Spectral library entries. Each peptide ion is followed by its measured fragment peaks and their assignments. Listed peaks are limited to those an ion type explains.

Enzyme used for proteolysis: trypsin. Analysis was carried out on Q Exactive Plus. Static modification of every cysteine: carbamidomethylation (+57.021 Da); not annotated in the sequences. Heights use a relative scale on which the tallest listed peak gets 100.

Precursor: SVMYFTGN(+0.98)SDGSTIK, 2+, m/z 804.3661
980.447|100 (y(10))
159.113|100 (a(2))
1127.526|97 (y(11))
318.147|95 (b(3))
879.404|92 (y(9))
187.107|92 (b(2))
707.359|73 (y(7))
267.115|73 (MY-CO internal)
136.075|65 (imm Y)
822.379|54 (y(8))
505.299|32 (y(5))
295.108|28 (MY internal)
120.081|22 (imm F)
1290.585|21 (y(12))
Chance of being right: 98%

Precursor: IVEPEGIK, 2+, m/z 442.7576
86.097|100 (imm L/I)
185.165|58 (a(2))
543.312|31 (y(5))
72.081|28 (imm V)
654.344|22 (y(6)-H2O)
213.159|21 (b(2))
672.355|20 (y(6))
317.218|12 (y(3))
771.421|12 (y(7))
70.066|12 (imm P)
129.102|11 (y(1)-H2O)
147.112|10 (y(1))
84.081|9 (imm K-NH3)
130.086|5 (y(1)-NH3)
397.209|5 (PEGI internal)
187.071|4 (EG internal)
284.123|4 (PEG internal)
102.055|4 (imm E)
229.118|3 (VE internal)
84.045|3 (imm E-H2O)
201.123|3 (VE-CO internal)
227.102|3 (EP internal)
260.196|3 (y(2))
446.261|3 (y(4))
Chance of being right: 99%

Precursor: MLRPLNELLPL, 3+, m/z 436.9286
229.154|100 (y(2))
854.450|98 (b(7))
967.539|41 (b(8))
725.407|27 (b(6))
826.454|17 (a(7))
102.055|7 (imm E)
401.232|6 (b(3))
427.730|5 (b(7)++)
611.365|5 (b(5))
104.053|5 (imm M)
Chance of being right: 99%

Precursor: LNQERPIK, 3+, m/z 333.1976
86.097|100 (imm L/I)
70.066|27 (imm P)
147.113|20 (y(1))
84.081|19 (imm K-NH3)
130.086|18 (y(1)-NH3)
642.393|17 (y(5))
129.102|16 (y(1)-H2O)
442.750|11 (y(7)++)
74.061|8 (y(1)++)
87.056|8 (imm N)
434.237|7 (y(7)-NH3++)
376.724|6 (y(6)-H2O++)
513.350|6 (y(4))
84.045|6 (imm E-H2O)
710.393|5 (a(6))
721.359|5 (b(6)-NH3)
357.250|5 (y(3))
738.391|5 (b(6))
377.218|3 (y(6)-NH3++)
243.109|2 (NQ internal)
753.425|2 (y(6)-NH3)
211.107|2 (b(2)-NH3)
Chance of being right: 99%